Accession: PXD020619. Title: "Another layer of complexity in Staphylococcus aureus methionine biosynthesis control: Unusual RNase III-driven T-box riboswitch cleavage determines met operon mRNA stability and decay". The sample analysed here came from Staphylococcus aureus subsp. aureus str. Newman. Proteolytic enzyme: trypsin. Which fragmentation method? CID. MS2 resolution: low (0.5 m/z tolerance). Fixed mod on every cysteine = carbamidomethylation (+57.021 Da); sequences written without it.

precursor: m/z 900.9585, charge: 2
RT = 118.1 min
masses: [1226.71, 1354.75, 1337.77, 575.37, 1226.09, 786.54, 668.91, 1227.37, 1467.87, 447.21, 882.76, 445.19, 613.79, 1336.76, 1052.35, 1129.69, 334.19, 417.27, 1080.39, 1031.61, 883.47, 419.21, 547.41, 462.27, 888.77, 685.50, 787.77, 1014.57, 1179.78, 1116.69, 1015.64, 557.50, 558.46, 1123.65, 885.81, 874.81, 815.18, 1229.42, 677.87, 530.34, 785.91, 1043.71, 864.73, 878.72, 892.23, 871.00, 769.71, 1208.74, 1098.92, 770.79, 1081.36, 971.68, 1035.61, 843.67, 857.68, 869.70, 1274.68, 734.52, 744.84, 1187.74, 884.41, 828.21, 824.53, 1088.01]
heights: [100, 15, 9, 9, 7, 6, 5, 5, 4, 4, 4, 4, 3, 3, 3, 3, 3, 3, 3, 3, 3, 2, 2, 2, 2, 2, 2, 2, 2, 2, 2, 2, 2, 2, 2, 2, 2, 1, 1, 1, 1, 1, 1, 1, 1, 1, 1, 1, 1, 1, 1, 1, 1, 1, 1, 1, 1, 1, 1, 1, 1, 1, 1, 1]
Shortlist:
1. YGIIQPDDITFEYVK	secure, 99%
Modifications: none
Calculated mass: 1799.8982 Da
Bond coverage: 6 of 14
Organism: Staphylococcus aureus
Precursor neutral mass: 1799.902 Da
Residues the ladder does not order: Y1-I3, D7-I9, F11-K15
Annotated peaks:
y5	685.50
y6	786.54
y9	1129.69
y10	1226.71
y11	1354.75
y12	1467.87
b3	334.19
b4	447.21
b5	575.37
y11-H2O	1336.76
y11-NH3	1337.77
y11-H2O^2	668.91
a5	547.41